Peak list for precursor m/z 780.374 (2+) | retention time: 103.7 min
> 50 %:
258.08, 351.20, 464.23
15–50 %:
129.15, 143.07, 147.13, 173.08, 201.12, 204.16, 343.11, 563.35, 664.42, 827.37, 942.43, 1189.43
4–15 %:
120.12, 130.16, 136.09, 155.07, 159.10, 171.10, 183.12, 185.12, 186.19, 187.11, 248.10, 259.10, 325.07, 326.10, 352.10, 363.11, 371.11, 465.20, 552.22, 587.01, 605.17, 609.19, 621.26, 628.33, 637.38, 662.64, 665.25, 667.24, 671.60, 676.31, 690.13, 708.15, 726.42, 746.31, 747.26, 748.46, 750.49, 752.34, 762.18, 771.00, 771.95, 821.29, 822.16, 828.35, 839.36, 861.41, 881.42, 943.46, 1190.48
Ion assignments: 120.12: F immonium, 129.15: y1-H2O, 136.09: Y immonium, 147.13: y1, 173.08: a2, 183.12: b2-H2O, 186.19: y2-H2O, 187.11: y2-NH3, 201.12: b2, 204.16: y2, 258.08: b3, 343.11: a4, 351.20: y3, 352.10: y3 isotope, 371.11: b4, 464.23: y4, 465.20: y4 isotope, 552.22: y9++, 563.35: y5, 664.42: y6, 665.25: y6 isotope, 827.37: y7, 828.35: y7 isotope, 942.43: y8, 943.46: y8 isotope, 1189.43: y10, 1190.48: y10 isotope
Candidate sequences:
1. AEGLSC(cam)DYTVLFGK: near certain
Molecular formula: C69H106N16O23S | Matched intensity: 67% | Bonds covered: 12 of 13 | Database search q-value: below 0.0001 | Source protein: DNA oxidative demethylase ALKBH2 (Alkbh2, Q6P6J4) | Taxon: Mus musculus | Observed mass: 1558.733 Da | Stretches of unproven order: A1-E2

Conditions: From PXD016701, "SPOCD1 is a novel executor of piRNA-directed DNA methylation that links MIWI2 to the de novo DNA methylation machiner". The sample was prepared from Mus musculus. Sample details: material: foetal testis; time: embryonic day 16.5; genotype: Spocd1 HA-tagged (Spocd1HA/+); treatment: benzonase; extract: anti-HA immunoprecipitation. Proteolysis: trypsin. Instrument: Orbitrap Fusion Lumos (fragmentation by HCD). Expect fragment mass errors of up to 0.5 m/z.